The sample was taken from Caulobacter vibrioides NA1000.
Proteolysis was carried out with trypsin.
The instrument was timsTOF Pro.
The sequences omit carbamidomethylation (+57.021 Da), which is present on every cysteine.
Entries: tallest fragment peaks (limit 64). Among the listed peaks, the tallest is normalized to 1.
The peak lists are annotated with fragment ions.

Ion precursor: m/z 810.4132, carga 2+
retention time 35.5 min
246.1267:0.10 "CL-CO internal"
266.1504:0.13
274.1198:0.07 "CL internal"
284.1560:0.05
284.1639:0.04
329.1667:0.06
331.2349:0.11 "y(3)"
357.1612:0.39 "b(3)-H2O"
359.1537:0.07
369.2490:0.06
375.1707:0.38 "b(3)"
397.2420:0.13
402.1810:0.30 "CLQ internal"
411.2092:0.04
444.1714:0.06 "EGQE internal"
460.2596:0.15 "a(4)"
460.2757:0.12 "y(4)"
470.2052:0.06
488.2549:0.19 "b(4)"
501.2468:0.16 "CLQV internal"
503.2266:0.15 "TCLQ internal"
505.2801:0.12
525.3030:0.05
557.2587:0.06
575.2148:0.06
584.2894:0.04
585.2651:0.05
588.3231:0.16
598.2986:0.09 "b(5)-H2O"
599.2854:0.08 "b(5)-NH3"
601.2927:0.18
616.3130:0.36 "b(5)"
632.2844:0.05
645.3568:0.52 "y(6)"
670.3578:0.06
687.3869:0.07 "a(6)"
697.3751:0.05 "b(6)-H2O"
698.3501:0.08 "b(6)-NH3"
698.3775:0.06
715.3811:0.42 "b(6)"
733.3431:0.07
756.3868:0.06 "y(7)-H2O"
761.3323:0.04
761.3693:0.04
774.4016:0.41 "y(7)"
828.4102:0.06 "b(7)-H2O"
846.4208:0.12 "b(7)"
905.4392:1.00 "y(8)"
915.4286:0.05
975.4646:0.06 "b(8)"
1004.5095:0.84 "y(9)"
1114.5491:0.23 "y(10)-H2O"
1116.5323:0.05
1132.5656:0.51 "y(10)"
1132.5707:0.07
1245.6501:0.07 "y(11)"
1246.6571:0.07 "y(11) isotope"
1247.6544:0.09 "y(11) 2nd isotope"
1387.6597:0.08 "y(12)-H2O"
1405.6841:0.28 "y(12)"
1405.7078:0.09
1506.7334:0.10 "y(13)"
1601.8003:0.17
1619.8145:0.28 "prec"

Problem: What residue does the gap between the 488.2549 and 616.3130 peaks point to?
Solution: Delta = 128.0581; match: glutamine (Q) (residue mass 128.0586).

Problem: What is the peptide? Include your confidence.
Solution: LTCLQVMEGQEIAK, probability 99%

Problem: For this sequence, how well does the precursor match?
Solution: From the calculated m/z, 810.4102, an error of +3.7 ppm follows.

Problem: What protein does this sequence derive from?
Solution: 23S rRNA Gm2251 methyltransferase (CCNA_01297, A0A0H3C674), residues 79 to 92.